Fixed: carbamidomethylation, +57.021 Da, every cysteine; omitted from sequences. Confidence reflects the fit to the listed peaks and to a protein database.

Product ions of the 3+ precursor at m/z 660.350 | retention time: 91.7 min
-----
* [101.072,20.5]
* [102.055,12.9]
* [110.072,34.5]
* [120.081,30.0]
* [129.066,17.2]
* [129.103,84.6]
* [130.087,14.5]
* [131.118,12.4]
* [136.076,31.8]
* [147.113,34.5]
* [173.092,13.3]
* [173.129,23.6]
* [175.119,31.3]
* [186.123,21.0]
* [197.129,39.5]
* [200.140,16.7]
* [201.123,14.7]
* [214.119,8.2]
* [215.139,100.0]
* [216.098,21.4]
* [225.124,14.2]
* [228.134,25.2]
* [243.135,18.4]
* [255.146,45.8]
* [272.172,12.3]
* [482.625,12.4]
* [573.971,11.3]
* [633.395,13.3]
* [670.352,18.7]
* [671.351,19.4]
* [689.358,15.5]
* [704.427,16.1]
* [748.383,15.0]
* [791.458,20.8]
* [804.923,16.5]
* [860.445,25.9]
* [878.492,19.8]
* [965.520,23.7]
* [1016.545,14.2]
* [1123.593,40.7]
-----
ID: ELATN[Deamidated]LNVGTSSSAASSLKK, about even, 45%; or ELATNLN[Deamidated]VGTSSSAASSLKK, less likely, 35%; or ELATNLNVGTSSSAASSLKK with an M+1 precursor, less likely, 10%
Neutral mass: 1978.028 Da
Labelled peaks, assuming the first: 102.055 (a1), 129.103 (y1-H2O), 130.087 (y1-NH3), 147.113 (y1), 215.139 (a2), 225.124 (b2-H2O), 243.135 (b2), 633.395 (y6), 704.427 (y7), 791.458 (y8), 860.445 (y18-NH3++), 878.492 (y9), 965.520 (y10), 1123.593 (y12)

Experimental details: Organism: Homo sapiens. Sample conditions: material: peripheral blood mononuclear cells; treatment: untreated control; extract: nuclear proteins; method: Q Exactive LC-MS/MS. The enzyme used for digestion was trypsin. The method of fragmentation was HCD.